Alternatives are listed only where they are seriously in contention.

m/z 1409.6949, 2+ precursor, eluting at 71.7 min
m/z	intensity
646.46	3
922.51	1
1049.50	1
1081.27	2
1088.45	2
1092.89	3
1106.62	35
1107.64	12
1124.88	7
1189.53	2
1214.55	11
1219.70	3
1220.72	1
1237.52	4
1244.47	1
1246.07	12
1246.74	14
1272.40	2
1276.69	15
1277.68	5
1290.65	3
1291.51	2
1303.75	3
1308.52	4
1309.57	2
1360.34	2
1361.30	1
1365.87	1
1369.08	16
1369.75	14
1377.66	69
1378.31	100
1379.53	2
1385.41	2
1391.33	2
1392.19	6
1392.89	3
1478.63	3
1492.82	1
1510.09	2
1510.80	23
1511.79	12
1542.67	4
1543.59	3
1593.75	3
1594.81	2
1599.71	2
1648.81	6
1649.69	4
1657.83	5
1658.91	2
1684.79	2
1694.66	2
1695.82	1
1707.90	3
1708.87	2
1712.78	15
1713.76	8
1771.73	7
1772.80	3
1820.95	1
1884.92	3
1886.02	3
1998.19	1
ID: VLDNESYLLNM[Oxidation]PHGLPSFETIEAGR
Certainty: almost certain
Modifications: oxidation on M11
Chemical formula: C124H192N32O41S
Share of listed intensity explained: 53%
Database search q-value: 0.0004
Peak labels: y6 at 646.46 | y8 at 922.51 | y10 at 1106.62 | y11 at 1219.70 | y12 at 1276.69 | y14 at 1510.80 | y15 at 1657.83 | y16 at 1771.73 | y17 at 1884.92 | y22^2 at 1246.07 | y23^2 at 1303.75 | y24^2 at 1360.34 | b11 at 1308.52 | b13 at 1542.67 | b14 at 1599.71 | b15 at 1712.78 | b11-H2O at 1290.65 | a12 at 1377.66 | a15 at 1684.79 | y10 isotope at 1107.64 | y11 isotope at 1220.72 | y12 isotope at 1277.68 | b11 isotope at 1309.57 | y14 isotope at 1511.79 | b13 isotope at 1543.59 | y15 isotope at 1658.91 | b15 isotope at 1713.76 | y16 isotope at 1772.80 | y17 isotope at 1886.02

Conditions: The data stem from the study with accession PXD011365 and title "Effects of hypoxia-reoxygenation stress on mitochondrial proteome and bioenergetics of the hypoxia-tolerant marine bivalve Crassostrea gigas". The specimen is from Magallana gigas. Recorded for this sample: material: gill mitochondria. The proteins were cleaved with trypsin. The spectra were recorded with CID fragmentation. The fragment scans are low resolution (about ±0.5 m/z).